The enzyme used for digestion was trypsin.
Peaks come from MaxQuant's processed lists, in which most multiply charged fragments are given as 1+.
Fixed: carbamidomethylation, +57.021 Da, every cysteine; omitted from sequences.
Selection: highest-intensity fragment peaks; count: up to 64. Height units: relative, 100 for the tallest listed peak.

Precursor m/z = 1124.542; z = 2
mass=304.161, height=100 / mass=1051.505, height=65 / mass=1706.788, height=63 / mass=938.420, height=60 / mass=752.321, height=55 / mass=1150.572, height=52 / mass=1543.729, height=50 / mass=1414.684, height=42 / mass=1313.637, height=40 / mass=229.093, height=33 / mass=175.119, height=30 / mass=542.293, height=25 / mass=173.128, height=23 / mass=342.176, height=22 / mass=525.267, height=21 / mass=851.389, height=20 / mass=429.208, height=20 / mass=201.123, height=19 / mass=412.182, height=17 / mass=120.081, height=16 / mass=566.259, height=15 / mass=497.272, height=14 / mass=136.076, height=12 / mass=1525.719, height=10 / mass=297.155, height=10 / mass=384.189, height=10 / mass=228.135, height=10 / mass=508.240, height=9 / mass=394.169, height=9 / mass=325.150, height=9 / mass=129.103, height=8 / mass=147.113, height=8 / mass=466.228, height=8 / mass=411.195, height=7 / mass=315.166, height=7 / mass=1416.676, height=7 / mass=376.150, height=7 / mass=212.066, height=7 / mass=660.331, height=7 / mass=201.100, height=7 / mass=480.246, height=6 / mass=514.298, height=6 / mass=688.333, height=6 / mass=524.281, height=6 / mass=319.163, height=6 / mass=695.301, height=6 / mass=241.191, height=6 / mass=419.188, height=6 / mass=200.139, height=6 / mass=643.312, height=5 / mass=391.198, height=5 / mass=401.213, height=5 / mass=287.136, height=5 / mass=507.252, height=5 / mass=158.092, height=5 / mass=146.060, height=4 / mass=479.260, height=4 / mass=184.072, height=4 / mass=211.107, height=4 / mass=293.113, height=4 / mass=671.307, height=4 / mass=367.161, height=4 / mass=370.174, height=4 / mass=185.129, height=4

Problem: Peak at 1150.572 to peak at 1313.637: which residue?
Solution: The two peaks differ by 163.065; this matches tyrosine (Y), residue mass 163.063.

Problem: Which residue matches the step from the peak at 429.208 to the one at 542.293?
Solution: Observed 113.085, residue mass 113.084, matched to leucine or isoleucine (L/I).

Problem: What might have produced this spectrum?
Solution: {"SLNNLYETYVLSVGEFDER": "99%"}

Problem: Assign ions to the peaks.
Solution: 120.081 = imm. F, 136.076 = imm. Y, 158.092 = y1-NH3, 173.128 = a2, 175.119 = y1, 200.139 = int LN-CO, 201.100 = int NN-CO, 201.123 = b2, 228.135 = int LN, 229.093 = int NN, 287.136 = y2-NH3, 293.113 = int YE, 297.155 = b3-H2O, 304.161 = y2, 315.166 = b3, 342.176 = int LNN, 391.198 = int NLY, 401.213 = a4, 411.195 = b4-H2O, 412.182 = b4-NH3, 419.188 = y3, 429.208 = b4, 514.298 = a5, 524.281 = b5-H2O, 525.267 = b5-NH3, 542.293 = b5, 566.259 = y4, 688.333 = b6-NH3, 695.301 = y5, 752.321 = y6, 851.389 = y7, 938.420 = y8, 1051.505 = y9, 1150.572 = y10, 1313.637 = y11, 1414.684 = y12, 1525.719 = y13-H2O, 1543.729 = y13, 1706.788 = y14